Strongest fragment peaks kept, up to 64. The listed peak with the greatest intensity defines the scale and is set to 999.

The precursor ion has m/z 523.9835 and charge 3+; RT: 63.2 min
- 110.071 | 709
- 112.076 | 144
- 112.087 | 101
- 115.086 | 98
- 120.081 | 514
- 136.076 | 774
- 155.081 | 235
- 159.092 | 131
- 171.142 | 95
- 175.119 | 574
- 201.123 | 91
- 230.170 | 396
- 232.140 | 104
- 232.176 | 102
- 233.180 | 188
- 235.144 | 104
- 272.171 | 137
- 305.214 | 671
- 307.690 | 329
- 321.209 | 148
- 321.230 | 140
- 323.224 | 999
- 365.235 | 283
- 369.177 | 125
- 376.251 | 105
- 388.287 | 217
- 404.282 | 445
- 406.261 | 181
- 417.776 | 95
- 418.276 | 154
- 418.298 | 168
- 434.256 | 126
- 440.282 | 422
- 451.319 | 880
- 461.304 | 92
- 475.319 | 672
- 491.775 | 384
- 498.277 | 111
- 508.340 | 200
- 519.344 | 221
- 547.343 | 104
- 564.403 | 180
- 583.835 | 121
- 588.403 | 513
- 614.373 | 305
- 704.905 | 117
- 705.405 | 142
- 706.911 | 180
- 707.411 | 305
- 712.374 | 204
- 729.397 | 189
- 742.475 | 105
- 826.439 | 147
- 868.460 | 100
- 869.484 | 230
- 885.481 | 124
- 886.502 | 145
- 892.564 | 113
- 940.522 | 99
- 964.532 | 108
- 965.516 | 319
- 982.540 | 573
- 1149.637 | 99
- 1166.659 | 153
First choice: (tmtpro)-VALPGVDVSRPR
Match confidence: almost certain
Modifications: a TMTpro tag on the N-terminus
Chemical formula: C63[13C]7H121N19[15N]2O19
Calculated monoisotopic mass: 1568.9323 Da
Error: -2.3 ppm
Intensity explained: 40%
Cleavages seen: 9 of 11
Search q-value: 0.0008
Protein: Polycystin-1 (PKD1, P98161)
Position in protein: 2204-2215
Fragment assignments: y1+ (175.12), y2+ (272.17), y5+ (614.37), y5++ (307.69), y6+ (729.40), y8+ (885.48), y9+ (982.54), y9++ (491.78), y11+ (1166.66), y11++ (583.84), b1+ (404.28), b2+ (475.32), b3+ (588.40), b5+ (742.48), y4-NH3+ (498.28), y6-NH3+ (712.37), y8-NH3+ (868.46), y9-H2O+ (964.53), y9-NH3+ (965.52), y11-NH3+ (1149.64), internal PGVD (369.18), imm(R-NH3) (112.09), cleaved tag (305.21)

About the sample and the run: Sample: Homo sapiens. The protease used was trypsin. The instrument was Orbitrap Exploris 480, and the fragmentation method was HCD.